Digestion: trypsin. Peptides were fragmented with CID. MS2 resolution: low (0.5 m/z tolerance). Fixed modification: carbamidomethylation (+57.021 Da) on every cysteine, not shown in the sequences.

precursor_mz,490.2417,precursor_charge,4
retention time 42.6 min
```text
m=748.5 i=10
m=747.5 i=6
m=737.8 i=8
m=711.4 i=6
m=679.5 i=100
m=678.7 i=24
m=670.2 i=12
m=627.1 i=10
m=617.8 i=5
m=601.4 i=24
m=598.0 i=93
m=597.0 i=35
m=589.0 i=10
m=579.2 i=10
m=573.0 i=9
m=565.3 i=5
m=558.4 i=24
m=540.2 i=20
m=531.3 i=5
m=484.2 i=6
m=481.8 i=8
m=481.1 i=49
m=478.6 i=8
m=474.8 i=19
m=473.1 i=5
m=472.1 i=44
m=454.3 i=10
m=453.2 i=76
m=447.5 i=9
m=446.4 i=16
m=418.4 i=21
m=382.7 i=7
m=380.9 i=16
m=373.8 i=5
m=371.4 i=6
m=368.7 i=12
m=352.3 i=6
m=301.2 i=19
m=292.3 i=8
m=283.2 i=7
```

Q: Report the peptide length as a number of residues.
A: 16 residues in total.

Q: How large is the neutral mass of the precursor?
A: (m/z − 1.00728) × 4 = 1956.938 Da.

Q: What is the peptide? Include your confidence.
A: SK[+8.0142]FTEYDNK[+8.0142]TDESIEK[+8.0142]
Estimated probability: 0.99

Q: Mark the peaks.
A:
  484.2 y(4)
  540.2 y(9) 2+
  598.0 y(10) 2+
  679.5 y(11) 2+
  453.2 y(11) 3+
  579.2 y(14) 3+
  472.1 b(4)
  601.4 b(5)
  301.2 b(5) 2+
  382.7 b(6) 2+
  565.3 b(9) 2+
  737.8 b(12) 2+
  711.4 y(6)-NH3
  531.3 y(9)-H2O 2+
  473.1 b(4) iso1

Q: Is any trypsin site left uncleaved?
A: Missed cleavages: none.

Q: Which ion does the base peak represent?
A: mz=679.5; ion=y(11) 2+; description=the last 11 residues (YDNKTDESIEK), charge 2+